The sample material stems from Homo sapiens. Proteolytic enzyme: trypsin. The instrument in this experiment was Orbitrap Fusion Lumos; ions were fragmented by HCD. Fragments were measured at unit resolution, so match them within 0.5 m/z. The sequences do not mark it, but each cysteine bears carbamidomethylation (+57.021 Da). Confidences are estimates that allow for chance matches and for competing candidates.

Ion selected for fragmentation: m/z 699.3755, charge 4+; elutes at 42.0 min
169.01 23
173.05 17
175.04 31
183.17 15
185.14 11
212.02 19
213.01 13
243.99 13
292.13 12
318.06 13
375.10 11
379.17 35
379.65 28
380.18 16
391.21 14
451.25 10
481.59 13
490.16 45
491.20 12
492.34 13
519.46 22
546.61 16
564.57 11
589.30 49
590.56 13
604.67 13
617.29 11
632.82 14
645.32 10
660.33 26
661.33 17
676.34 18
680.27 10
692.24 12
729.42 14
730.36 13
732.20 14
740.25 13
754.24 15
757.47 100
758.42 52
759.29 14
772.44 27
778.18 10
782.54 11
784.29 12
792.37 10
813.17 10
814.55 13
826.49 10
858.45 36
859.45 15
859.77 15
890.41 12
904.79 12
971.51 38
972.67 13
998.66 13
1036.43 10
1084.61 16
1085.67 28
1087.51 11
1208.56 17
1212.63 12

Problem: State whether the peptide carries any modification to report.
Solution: No, there is none to report.

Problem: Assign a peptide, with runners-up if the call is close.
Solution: {"ATYDKLCKEVPNYKLITPAVVSER": 0.99}

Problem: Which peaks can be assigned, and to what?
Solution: 175.04 (y1), 391.21 (y3), 490.16 (y4), 589.30 (y5), 660.33 (y6), 757.47 (y7), 379.17 (y7 2+), 858.45 (y8), 971.51 (y9), 1084.61 (y10), 1212.63 (y11), 173.05 (b2), 451.25 (b4), 692.24 (b6), 1208.56 (b10), 792.37 (b13 2+), 491.20 (y4 iso1), 758.42 (y7 iso1), 859.45 (y8 iso1), 972.67 (y9 iso1)

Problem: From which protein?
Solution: Small ribosomal subunit protein eS25 (RPS25, P62851), residues 53 to 76.

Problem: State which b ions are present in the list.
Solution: b2, b4, b6, b10 and b13.

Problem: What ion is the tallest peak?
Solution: You are looking at y7 at m/z 757.47, which corresponds to the last 7 residues (PAVVSER), charge 1+.